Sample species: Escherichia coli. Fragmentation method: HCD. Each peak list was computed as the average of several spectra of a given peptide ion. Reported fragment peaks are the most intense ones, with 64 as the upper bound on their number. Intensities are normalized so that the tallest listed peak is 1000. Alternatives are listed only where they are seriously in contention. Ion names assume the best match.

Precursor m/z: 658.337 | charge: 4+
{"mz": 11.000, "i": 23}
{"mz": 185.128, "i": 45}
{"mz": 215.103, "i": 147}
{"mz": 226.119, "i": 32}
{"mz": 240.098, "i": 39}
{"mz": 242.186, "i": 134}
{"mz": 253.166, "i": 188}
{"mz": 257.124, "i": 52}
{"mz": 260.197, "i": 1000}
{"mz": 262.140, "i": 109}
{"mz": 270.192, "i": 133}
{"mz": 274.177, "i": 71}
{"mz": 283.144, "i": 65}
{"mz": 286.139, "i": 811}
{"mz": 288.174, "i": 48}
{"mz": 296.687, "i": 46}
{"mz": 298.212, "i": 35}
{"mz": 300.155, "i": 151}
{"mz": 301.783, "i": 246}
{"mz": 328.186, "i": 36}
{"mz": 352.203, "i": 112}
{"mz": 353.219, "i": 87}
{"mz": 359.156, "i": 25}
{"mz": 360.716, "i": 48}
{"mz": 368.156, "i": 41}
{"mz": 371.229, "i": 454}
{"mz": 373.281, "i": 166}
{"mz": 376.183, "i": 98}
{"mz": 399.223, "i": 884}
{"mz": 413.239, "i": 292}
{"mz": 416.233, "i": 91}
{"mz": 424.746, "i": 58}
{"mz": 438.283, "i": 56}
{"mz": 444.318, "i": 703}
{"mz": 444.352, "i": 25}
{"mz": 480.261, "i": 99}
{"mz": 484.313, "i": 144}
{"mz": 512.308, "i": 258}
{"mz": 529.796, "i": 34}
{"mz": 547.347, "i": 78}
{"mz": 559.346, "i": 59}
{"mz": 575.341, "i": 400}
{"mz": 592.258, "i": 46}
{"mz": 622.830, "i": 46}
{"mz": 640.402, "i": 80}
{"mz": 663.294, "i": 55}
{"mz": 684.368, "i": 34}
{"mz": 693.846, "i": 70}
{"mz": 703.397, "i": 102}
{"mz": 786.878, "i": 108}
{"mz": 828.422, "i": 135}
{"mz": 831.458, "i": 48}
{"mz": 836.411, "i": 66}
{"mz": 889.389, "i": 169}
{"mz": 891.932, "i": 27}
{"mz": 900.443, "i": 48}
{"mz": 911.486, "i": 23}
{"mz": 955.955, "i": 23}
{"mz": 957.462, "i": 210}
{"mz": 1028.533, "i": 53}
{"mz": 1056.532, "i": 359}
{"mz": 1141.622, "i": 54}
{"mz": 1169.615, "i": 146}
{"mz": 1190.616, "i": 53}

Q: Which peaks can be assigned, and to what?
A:
262.140  y2
376.183  y3
592.258  y5
663.294  y6
889.389  y8
693.846  y12^2
786.878  y14^2
836.411  y15^2
900.443  y16^2
270.192  b2
438.283  b4
575.341  b5
288.174  b5^2
703.397  b6
352.203  b6^2
831.458  b7
416.233  b7^2
480.261  b8^2
529.796  b9^2
622.830  b11^2
359.156  y3-NH3
891.932  y16-NH3^2
955.955  y17-NH3^2
253.166  b2-NH3
911.486  b16-NH3^2
547.347  a5
286.139  internal VAD
300.155  internal ADI
399.223  internal VADI
413.239  internal ADIL

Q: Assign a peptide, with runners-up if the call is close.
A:
1) LRPAHQQQVADILRDPEASENDK: 99%

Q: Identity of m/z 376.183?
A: Peak at m/z 376.183, assigned y3: the last 3 residues (NDK), charge 1+.

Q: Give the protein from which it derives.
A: Fumarate hydratase class I, aerobic (fumA, P0AC33), residues 62 to 84.

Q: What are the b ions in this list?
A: b2, b4, b5, b6, b7, b8, b9 and b11.

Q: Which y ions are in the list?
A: y2, y3, y5, y6, y8, y12, y14, y15 and y16.